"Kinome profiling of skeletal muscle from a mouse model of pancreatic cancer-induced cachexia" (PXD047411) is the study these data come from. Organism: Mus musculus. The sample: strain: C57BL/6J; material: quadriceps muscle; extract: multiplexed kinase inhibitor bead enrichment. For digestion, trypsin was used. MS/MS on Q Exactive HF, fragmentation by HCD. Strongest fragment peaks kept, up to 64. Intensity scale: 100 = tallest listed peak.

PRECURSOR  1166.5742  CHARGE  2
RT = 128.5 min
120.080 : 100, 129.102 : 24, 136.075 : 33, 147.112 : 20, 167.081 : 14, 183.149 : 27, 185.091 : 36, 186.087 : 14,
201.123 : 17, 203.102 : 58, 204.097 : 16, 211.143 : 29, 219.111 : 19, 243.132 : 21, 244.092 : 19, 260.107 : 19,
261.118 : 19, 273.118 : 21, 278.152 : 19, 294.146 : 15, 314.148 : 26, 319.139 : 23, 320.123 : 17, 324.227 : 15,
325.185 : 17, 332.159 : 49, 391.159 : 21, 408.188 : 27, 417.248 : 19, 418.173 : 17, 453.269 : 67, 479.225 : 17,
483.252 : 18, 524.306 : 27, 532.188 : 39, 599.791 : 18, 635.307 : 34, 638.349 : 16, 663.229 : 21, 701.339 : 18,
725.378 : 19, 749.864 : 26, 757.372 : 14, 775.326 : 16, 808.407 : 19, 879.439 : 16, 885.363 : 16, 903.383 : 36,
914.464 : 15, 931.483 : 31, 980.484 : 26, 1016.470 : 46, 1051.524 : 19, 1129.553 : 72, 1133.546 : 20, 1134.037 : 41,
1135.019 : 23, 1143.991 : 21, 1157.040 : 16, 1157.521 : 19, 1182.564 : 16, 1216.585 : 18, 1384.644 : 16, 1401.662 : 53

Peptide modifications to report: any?
No modification to report.

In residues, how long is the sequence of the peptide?
Length: 22 residues.

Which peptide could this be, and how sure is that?
MQGTLEDQIISANPLLEAFGNA [99%]

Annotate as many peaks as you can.
120.080 immonium F, 186.087 y2-H2O, 204.097 y2, 244.092 y3-NH3, 260.107 b2, 261.118 y3, 273.118 internal-SAN, 319.139 internal-FGN, 324.227 internal-PLL, 325.185 internal-NPL, 391.159 y4-NH3, 408.188 y4, 418.173 b4, 453.269 internal-PLLE, 479.225 y5, 524.306 internal-PLLEA, 775.326 b7, 885.363 b8-H2O, 903.383 b8, 914.464 y9-NH3, 931.483 y9, 1016.470 b9, 1129.553 b10, 1216.585 b11, 1384.644 b13-NH3, 1401.662 b13